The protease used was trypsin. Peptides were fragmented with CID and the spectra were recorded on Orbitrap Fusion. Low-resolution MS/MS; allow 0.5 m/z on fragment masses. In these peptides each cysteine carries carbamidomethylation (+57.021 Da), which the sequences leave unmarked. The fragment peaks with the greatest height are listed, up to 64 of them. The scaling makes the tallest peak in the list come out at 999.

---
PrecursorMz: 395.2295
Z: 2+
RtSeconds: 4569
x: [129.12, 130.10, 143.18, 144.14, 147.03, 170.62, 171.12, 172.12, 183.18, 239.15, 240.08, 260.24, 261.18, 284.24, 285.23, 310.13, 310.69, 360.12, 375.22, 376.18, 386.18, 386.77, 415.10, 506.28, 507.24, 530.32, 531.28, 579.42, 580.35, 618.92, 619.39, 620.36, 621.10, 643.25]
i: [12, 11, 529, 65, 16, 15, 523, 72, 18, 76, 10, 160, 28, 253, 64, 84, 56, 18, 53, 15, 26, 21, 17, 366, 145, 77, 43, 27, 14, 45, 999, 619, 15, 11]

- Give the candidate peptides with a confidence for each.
  GLLMDLK [0.99]

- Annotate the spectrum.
  143.18 [a2]; 171.12 [b2]; 260.24 [y2]; 284.24 [b3]; 310.13 [y5++]; 375.22 [y3]; 376.18 [y3 13C]; 386.18 [prec-H2O++]; 506.28 [y4]; 507.24 [y4 13C]; 530.32 [b5]; 619.39 [y5]

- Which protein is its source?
  Calmodulin (AB1Y20_003892, A0AB34J7Z0), residues 271 to 277.